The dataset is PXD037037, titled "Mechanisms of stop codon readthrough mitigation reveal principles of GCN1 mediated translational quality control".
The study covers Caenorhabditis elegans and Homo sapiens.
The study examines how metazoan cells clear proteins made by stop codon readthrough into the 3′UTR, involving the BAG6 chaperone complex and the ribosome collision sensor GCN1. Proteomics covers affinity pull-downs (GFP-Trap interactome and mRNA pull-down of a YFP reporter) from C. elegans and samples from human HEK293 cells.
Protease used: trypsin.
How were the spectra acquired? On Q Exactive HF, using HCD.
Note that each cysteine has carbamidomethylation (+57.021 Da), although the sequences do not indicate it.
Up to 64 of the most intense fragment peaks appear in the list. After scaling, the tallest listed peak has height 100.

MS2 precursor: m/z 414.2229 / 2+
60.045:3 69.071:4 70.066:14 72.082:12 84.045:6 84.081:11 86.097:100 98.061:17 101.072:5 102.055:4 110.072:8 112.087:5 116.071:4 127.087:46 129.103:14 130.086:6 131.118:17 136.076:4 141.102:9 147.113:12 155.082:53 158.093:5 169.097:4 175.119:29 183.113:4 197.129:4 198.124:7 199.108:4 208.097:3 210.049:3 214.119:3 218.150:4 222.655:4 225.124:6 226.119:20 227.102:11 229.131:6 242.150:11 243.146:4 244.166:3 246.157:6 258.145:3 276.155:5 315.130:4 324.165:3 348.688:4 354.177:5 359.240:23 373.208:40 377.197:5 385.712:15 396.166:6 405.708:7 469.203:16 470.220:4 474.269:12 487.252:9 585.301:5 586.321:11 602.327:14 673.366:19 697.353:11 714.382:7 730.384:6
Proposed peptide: PQQDLAR 99%
Formula: C34H58N12O12
Calculated monoisotopic mass: 826.4297 Da
Precursor mass error: +1.8 ppm
Share of listed intensity explained: 40%
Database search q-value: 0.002
Protein: Tau-tubulin kinase 1 (TTBK1, Q5TCY1)
Position in protein: 1085-1091
Organism: Homo sapiens
Observed mass: 826.431 Da
Order not fixed by the main ion series: none
Fragment assignments: 70.066: immonium P, 84.045: immonium Q-NH3, 86.097: immonium L/I, 101.072: immonium Q, 112.087: immonium R-NH3, 158.093: y1-NH3, 175.119: y1, 198.124: a2, 226.119: b2, 229.131: y2-NH3, 246.157: y2, 354.177: b3, 359.240: y3, 405.708: p-NH3 2+, 469.203: b4, 474.269: y4, 585.301: y5-NH3, 602.327: y5, 730.384: y6